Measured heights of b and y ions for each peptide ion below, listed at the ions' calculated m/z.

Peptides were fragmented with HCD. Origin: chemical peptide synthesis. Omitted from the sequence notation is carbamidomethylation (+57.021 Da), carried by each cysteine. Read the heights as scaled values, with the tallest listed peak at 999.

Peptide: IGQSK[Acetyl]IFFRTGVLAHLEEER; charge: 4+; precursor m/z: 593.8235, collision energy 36
171.113:200 "b2"; 175.119:320 "y1"; 304.162:500 "y2"; 406.698:579 "y6²⁺"; 433.204:190 "y3"
442.217:210 "y7²⁺"; 498.759:70 "y8²⁺"; 519.611:50 "y13³⁺"; 562.247:529 "y4"; 568.634:230 "y14³⁺"
606.328:90 "y15³⁺"; 663.030:70 "y16³⁺"; 675.331:829 "y5"; 692.041:230 "y17³⁺"; 705.378:80 "y12²⁺"
778.913:470 "y13²⁺"; 812.390:460 "y6"; 852.447:999 "y14²⁺"; 883.427:519 "y7"; 908.989:999 "y15²⁺"
994.042:470 "y16²⁺"; 996.511:220 "y8"; 1037.558:909 "y17²⁺"; 1152.601:70 "y10"; 1253.648:60 "y11"

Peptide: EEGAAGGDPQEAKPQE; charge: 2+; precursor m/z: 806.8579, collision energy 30
259.092:90 "b2"; 316.114:230 "b3"; 387.151:170 "b4"; 458.188:80 "b5"; 463.733:120 "y8²⁺"
515.210:40 "b6"; 572.304:260 "y5"; 687.258:210 "b8"; 701.346:90 "y6"; 829.405:40 "y7"
912.369:50 "b10"; 926.458:999 "y8"; 1098.506:150 "y10"; 1155.528:450 "y11"; 1226.565:310 "y12"
1297.602:40 "y13"; 1354.623:90 "y14"

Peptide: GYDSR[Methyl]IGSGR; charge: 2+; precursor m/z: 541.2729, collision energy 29
175.119:40 "y1"; 221.092:30 "b2"; 336.119:20 "b3"; 373.717:999 "y7²⁺"; 376.194:40 "y4"
431.230:40 "y8²⁺"; 489.278:70 "y5"; 593.268:20 "b5"; 706.352:10 "b6"; 907.427:30 "b9"

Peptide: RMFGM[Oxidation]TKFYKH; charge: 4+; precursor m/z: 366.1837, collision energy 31
156.077:999 "y1"; 284.172:80 "y2"; 288.149:719 "b2"; 290.144:20 "b7³⁺"; 297.655:20 "y4²⁺"
361.703:50 "y5²⁺"; 412.227:50 "y6²⁺"; 435.217:120 "b3"; 436.219:40 "b10³⁺"; 447.235:70 "y3"
485.744:20 "y7²⁺"; 492.239:180 "b4"; 514.255:80 "y8²⁺"; 587.789:20 "y9²⁺"; 594.303:130 "y4"
722.398:50 "y5"; 823.446:30 "y6"

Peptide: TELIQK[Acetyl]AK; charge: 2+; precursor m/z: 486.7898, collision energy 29
147.113:130 "y1"; 231.098:999 "b2"; 315.203:50 "y5²⁺"; 344.182:290 "b3"; 371.745:50 "y6²⁺"
388.255:270 "y3"; 457.266:20 "b4"; 516.314:470 "y4"; 629.398:509 "y5"; 742.482:599 "y6"

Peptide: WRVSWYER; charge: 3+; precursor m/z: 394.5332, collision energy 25
175.119:170 "y1"; 234.116:100 "y3²⁺"; 265.148:10 "b4²⁺"; 304.162:410 "y2"; 327.156:20 "y4²⁺"
343.188:90 "b2"; 358.187:40 "b5²⁺"; 442.256:70 "b3"; 467.225:999 "y3"; 498.257:420 "y7²⁺"
529.288:310 "b4"; 653.304:150 "y4"; 715.367:140 "b5"; 740.336:40 "y5"; 839.405:10 "y6"

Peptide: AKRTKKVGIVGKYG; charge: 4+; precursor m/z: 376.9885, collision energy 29
200.139:20 "b2"; 239.103:230 "y2"; 262.147:180 "y5²⁺"; 290.527:40 "b8³⁺"; 293.195:20 "b5²⁺"
328.222:280 "b9³⁺"; 356.240:20 "b3"; 357.243:90 "b6²⁺"; 361.245:60 "b10³⁺"; 367.198:100 "y3"
406.777:100 "b7²⁺"; 422.950:20 "b12³⁺"; 424.219:839 "y4"; 435.288:360 "b8²⁺"; 435.938:60 "y12³⁺"
478.637:120 "y13³⁺"; 491.830:999 "b9²⁺"; 523.287:360 "y5"; 541.364:40 "b10²⁺"; 569.875:60 "b11²⁺"
585.383:60 "b5"; 633.922:10 "b12²⁺"; 713.478:40 "b6"; 812.547:30 "b7"; 869.568:20 "b8"

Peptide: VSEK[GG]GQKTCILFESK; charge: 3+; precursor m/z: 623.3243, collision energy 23
187.108:10 "b2"; 234.145:20 "y2"; 558.288:10 "b4"; 563.302:10 "y9²⁺"; 566.774:10 "b9²⁺"
623.316:999 "b10²⁺"; 655.842:40 "y11²⁺"; 776.911:30 "y12²⁺"; 817.914:30 "b13²⁺"; 841.433:50 "y13²⁺"
871.463:20 "b7"; 884.949:80 "y14²⁺"; 896.455:20 "y7"

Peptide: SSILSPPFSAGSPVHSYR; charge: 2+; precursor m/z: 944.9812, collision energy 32
175.119:60 "y1"; 288.155:130 "b3"; 401.239:20 "b4"; 425.214:30 "y3"; 562.273:20 "y4"
652.823:140 "y12²⁺"; 701.349:999 "y13²⁺"; 744.865:20 "y14²⁺"; 758.394:90 "y6"; 845.426:20 "y7"
902.448:90 "y8"; 973.485:90 "y9"; 1060.517:110 "y10"; 1207.585:60 "y11"; 1304.638:220 "y12"
1401.691:539 "y13"; 1488.723:140 "y14"; 1601.807:20 "y15"

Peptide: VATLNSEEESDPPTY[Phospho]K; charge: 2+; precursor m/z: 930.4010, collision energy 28
171.113:30 "b2"; 272.160:110 "b3"; 390.142:30 "y2"; 499.287:30 "b5"; 588.243:70 "y4"
685.296:999 "y5"; 800.323:30 "y6"; 887.355:50 "y7"; 1016.397:30 "y8"; 1145.440:40 "y9"
1175.506:40 "b11"; 1274.482:30 "y10"; 1361.514:80 "y11"; 1475.557:80 "y12"

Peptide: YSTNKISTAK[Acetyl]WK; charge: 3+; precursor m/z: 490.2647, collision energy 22
147.113:20 "y1"; 251.103:220 "b2"; 297.648:10 "b5²⁺"; 333.192:20 "y2"; 338.195:70 "y5²⁺"
354.190:20 "b6²⁺"; 381.711:20 "y6²⁺"; 397.706:60 "b7²⁺"; 502.300:20 "y8²⁺"; 503.298:70 "y3"
559.322:100 "y9²⁺"; 574.335:120 "y4"; 594.288:70 "b5"; 609.846:899 "y10²⁺"; 653.362:999 "y11²⁺"
675.382:130 "y5"; 707.372:40 "b6"; 762.414:280 "y6"; 794.404:40 "b7"; 875.499:40 "y7"

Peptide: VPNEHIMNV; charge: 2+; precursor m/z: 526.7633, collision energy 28
118.086:170 "y1"; 197.128:70 "b2"; 232.129:420 "y2"; 311.171:60 "b3"; 345.682:70 "b6²⁺"
363.170:140 "y3"; 411.202:80 "b7²⁺"; 440.214:60 "b4"; 468.224:579 "b8²⁺"; 477.229:999 "y8²⁺"
577.273:190 "b5"; 690.357:290 "b6"; 821.397:280 "b7"; 856.398:110 "y7"; 935.440:310 "b8"
953.451:909 "y8"